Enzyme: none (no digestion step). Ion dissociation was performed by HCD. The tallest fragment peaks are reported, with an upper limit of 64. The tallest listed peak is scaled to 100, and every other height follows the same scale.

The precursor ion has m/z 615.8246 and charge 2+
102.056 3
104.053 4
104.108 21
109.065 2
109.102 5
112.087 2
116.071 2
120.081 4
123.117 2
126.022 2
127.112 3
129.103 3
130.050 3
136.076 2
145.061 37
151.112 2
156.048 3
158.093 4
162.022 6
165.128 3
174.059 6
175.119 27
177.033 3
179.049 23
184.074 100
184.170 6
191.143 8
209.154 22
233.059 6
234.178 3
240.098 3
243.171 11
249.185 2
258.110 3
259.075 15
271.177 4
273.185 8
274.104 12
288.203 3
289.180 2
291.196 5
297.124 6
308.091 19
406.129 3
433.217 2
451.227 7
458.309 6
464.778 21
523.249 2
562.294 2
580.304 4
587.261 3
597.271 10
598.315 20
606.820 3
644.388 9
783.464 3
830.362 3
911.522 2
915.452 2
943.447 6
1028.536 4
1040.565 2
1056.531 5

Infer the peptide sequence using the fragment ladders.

The precursor at m/z 615.8246 with charge 2+ has a neutral mass of 1229.635 Da.

Starting from water plus a proton (19.018), the y series reads from the C-terminus:
y1 175.119: +156.101 = R
y2 288.203: +113.084 = L/I
y4 458.309: +170.106 = a mass that would fit A + V, or G + L/I
y5 644.388: +186.079 = W
Last y ion to whole peptide (MH+): 586.25 = an unread stretch

b ions, from the N-terminus, starting at a proton (1.007):
b1 174.059: +173.052 = M with the terminal +42.01
b(n) 587.261: +413.202 = an unread stretch
b(n) 830.362: +243.101 = a mass that would fit D + Q, or E + N, or G + W
b(n) 943.447: +113.085 = L/I
b(n) 1056.531: +113.084 = L/I
End of the b ladder to MH+ - H2O: 156.10 = R

Given the precursor mass, the b ion at 830.362 and the y ion at 458.309 break bonds that are 57.02 apart: G

The steps fix [Acetyl]-M<413.202>WGLLR, where a mass stands for residues that they leave open. Any L could be I.

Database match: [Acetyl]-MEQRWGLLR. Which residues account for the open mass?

413.202: EQR, 413.202 by calculation
Peptide mass: 1229.634 Da (calculated).

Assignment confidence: firm
Annotated peaks:
102.056,imm. E
104.053,imm. M
112.087,imm. R-NH3
158.093,y1-NH3
174.059,b1
175.119,y1
271.177,y2-NH3
288.203,y2
458.309,y4
464.778,y7++
587.261,b4
606.820,prec-H2O++
644.388,y5
783.464,y6-NH3
830.362,b6
911.522,y7-NH3
915.452,a7
943.447,b7
1028.536,a8
1040.565,y8-NH3
1056.531,b8